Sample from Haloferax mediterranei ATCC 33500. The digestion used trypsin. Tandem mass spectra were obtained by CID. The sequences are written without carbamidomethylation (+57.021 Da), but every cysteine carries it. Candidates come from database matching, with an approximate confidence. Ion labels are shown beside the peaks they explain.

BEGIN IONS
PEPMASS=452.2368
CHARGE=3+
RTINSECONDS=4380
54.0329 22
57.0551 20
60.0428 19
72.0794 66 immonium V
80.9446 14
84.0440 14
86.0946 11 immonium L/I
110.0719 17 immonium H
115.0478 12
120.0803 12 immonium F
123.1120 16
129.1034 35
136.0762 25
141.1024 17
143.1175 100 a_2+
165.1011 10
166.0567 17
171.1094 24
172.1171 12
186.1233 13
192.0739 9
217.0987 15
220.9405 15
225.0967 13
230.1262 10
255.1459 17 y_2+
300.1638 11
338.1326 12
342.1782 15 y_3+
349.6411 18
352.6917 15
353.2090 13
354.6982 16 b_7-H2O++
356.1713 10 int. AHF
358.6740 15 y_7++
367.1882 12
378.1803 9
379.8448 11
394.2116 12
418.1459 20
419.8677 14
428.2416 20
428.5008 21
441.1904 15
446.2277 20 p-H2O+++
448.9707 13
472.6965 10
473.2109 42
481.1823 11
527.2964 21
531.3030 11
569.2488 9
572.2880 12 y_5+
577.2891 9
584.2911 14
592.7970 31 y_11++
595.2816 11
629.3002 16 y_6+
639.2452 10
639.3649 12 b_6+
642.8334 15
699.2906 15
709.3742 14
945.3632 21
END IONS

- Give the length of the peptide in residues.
  13 residues long.

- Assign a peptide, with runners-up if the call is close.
  AVAHFLSGVMSHV
How sure: 0.99

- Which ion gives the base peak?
  The ion at m/z 143.1175 is a_2+, corresponding to the first 2 residues (AV), charge 1+, minus CO.

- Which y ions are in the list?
  y2, y3, y5, y6, y7 and y11.